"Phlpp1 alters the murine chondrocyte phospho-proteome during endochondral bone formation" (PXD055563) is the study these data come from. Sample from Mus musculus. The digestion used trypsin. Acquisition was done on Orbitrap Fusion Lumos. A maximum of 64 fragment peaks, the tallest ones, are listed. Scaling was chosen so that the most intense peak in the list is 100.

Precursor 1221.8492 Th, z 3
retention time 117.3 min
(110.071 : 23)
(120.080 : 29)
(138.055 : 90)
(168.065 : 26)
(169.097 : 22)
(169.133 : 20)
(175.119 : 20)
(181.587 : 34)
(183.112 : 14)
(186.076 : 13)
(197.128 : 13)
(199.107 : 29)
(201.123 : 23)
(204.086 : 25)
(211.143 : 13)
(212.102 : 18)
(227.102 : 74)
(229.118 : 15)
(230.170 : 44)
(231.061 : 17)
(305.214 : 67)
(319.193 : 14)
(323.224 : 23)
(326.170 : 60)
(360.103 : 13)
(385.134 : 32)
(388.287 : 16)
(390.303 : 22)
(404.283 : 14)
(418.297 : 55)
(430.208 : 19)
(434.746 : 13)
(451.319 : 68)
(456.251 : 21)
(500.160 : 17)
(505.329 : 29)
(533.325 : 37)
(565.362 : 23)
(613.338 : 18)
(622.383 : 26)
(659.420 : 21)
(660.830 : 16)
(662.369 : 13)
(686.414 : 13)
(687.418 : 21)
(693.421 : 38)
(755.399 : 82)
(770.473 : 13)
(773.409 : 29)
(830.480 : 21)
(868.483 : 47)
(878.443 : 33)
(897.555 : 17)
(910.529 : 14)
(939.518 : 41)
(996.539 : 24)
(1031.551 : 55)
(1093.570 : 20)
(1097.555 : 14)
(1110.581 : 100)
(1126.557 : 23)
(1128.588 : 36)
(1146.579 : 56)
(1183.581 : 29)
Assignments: 305.214 is cleaved tag, 418.297 is b1, 533.325 is b2, 878.443 is b5, 120.080 is F immonium, 505.329 is a2, 1183.581 is b8, 1126.557 is b7, 390.303 is a1, 229.118 is y2-H2O, 662.369 is b3
First choice: (+304.21)-IN(+0.98)ETDTFGPGDDDEIQFDDIGDDDEDIDDI
Reliability: tentative
Competing matches: nothing close
Observed mass: 3662.526 Da